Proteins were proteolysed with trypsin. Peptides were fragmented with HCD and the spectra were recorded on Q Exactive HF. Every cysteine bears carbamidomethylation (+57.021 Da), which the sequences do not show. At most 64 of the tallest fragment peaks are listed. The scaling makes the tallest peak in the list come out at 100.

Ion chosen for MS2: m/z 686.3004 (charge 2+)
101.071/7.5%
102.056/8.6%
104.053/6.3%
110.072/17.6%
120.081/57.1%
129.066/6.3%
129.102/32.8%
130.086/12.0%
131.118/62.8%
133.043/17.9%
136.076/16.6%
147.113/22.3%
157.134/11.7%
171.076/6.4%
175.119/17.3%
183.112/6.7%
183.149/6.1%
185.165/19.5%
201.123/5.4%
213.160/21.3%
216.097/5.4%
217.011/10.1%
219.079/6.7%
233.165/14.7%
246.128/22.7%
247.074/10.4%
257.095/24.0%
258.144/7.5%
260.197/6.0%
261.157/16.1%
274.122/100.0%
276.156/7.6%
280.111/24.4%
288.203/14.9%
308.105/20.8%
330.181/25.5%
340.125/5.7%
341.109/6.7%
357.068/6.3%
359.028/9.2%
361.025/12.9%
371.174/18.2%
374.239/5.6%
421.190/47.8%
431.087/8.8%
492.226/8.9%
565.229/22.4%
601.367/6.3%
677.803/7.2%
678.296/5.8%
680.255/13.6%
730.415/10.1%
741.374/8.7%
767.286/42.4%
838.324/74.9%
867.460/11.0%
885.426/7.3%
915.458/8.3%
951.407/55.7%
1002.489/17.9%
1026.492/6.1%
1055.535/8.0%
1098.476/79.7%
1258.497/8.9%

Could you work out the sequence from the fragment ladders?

Taking the precursor at m/z 686.3004 with its charge of 2+, we get a neutral mass of 1370.586 Da.

y ions in order from the C-terminus, measured from water plus a proton (19.018):
y1 147.113: +128.095 = K
y2 276.156: +129.043 = E
y4 565.229: +289.073 = tentatively C(+57.02) + E, order unknown
y5 680.255: +115.026 = D
y6 767.286: +87.031 = S
y7 838.324: +71.038 = A
y8 951.407: +113.083 = L/I
y9 1098.476: +147.069 = F
y10 1258.497: +160.021 = C(+57.02)
Step from the last y ion to MH+: 113.10 = L/I

b ladder, read from the N-terminal end, beginning with a proton (1.007):
b2 274.122: +273.115 = tentatively C(+57.02) + L/I, or S + W, order unknown
b3 421.190: +147.068 = F

Putting the steps together: LCFLASD(289.073 Da)EK. This is not a full sequence. Any L could be I.

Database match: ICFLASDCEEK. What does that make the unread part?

C(+57.02)E weighs 289.073, for the gap of 289.073.
Whole peptide: calculated 1370.585 Da, measured 1370.586.

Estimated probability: 99%
Assignments: 102.06 [immonium E], 120.08 [immonium F], 129.10 [y1-H2O], 130.09 [y1-NH3], 133.04 [immonium C(cam)], 147.11 [y1], 233.17 [int. FL-CO], 246.13 [a2], 258.14 [y2-H2O], 261.16 [int. FL], 274.12 [b2], 276.16 [y2], 280.11 [int. CF-CO], 308.11 [int. CF], 421.19 [b3], 492.23 [int. CFLA], 565.23 [y4], 680.26 [y5], 767.29 [y6], 838.32 [y7], 951.41 [y8], 1098.48 [y9], 1258.50 [y10]